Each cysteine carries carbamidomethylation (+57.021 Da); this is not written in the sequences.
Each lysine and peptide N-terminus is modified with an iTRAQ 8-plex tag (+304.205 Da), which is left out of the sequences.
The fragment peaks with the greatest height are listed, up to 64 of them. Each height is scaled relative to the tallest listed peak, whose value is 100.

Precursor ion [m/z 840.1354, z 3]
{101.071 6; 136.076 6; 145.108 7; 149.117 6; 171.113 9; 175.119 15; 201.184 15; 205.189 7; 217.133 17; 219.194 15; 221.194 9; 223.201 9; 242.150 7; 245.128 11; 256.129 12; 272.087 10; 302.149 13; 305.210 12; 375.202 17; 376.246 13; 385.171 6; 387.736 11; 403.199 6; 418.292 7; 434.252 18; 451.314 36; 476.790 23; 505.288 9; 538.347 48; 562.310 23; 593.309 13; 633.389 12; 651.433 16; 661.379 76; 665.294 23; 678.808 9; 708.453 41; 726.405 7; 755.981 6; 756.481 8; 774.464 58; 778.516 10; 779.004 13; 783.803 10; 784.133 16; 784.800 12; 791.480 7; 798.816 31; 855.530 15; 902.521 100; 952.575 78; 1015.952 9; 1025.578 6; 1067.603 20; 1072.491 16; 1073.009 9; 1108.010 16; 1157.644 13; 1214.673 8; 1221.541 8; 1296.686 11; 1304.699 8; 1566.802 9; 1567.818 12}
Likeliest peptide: EAGVIQPTGFFDPFGLSK
Certainty: 99%
PTMs: only the fixed ones
Elemental formula: C104[13C]14H180N26[15N]2O32
Precursor error: +4.6 ppm
Share of listed intensity explained: 67%
Backbone bonds with an ion: 15 of 17
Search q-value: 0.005
Measured neutral mass: 2517.384 Da
Specificity: one end was not made by the enzyme
Order taken from the database: P7-G9
Fragment annotation: 101.071 immonium Q; 171.113 int. GL; 217.133 int. PF-CO; 242.150 int. IQ; 245.128 int. PF; 256.129 int. PTG; 302.149 int. PFG; 305.210 cleaved tag; 403.199 int. PTGF; 434.252 b1; 451.314 y1; 476.790 y6++; 505.288 b2; 538.347 y2; 562.310 b3; 633.389 a4; 651.433 y3; 661.379 b4; 665.294 int. PTGFFD; 708.453 y4; 774.464 b5; 855.530 y5; 902.521 b6; 952.575 y6; 1067.603 y7; 1157.644 b9; 1214.673 y8; 1304.699 b10; 1566.802 b12; 1567.818 b12 iso1

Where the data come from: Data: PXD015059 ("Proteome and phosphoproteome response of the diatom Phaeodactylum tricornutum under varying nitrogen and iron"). Species of origin: Phaeodactylum tricornutum. The sample: material: cells. Proteins were digested with trypsin. Spectrometer: LTQ Orbitrap Velos.